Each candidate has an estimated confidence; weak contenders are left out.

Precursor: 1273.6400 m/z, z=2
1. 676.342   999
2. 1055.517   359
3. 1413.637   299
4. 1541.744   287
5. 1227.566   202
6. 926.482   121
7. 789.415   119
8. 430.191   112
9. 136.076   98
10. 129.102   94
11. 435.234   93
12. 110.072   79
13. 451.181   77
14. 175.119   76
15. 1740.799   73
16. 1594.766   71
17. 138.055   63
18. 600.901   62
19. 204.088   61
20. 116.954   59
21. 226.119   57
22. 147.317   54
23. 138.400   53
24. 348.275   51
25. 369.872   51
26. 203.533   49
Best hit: DKGEYTLVVKWGDEHIPGSPYR (prob. 90%)
Modifications: none
Precursor mass error: +2.1 ppm
Bonds covered: 10 of 21
Protein: Filamin-A (FLNA, P21333)
Position in protein: 2622-2643
Species: Homo sapiens
Ion assignments:
- y1, 175.119
- y3, 435.234
- y6, 676.342
- y7, 789.415
- y8, 926.482
- y9, 1055.517
- y11, 1227.566
- y12, 1413.637
- y13, 1541.744
- b4, 430.191
- b2-H2O, 226.119
- b15-NH3, 1740.799
- internal GEYT, 451.181
- H immonium, 110.072
- Y immonium, 136.076

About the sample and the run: The sample material stems from Homo sapiens. Sample conditions: material: primary fibroblasts; treatment: untreated control; extract: nuclear protein fraction; method: LC-MS/MS Q Exactive, data-dependent, label-free. The peptides come from proteins digested with trypsin. Frag. method: HCD.